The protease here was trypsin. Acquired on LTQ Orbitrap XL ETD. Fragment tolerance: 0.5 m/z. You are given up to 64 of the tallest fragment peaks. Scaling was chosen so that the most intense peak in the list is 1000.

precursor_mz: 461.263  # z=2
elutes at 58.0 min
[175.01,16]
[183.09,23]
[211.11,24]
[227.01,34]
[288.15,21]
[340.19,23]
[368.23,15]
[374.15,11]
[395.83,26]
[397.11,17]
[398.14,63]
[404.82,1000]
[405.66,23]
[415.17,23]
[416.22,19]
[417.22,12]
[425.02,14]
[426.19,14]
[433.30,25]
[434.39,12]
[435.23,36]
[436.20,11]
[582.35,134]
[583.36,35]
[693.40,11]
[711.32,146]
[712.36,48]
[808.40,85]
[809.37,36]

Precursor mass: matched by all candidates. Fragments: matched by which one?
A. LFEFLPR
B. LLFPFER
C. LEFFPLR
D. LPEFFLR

Answer D: LPEFFLR.

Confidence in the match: firm
Annotated peaks: y2 at 288.15, y3 at 435.23, y4 at 582.35, y5 at 711.32, y6 at 808.40, y6^2+ at 404.82, b2 at 211.11, b3 at 340.19, y6-H2O^2+ at 395.83, a2 at 183.09, y3 13C at 436.20, y4 13C at 583.36, y5 13C at 712.36, y6 13C at 809.37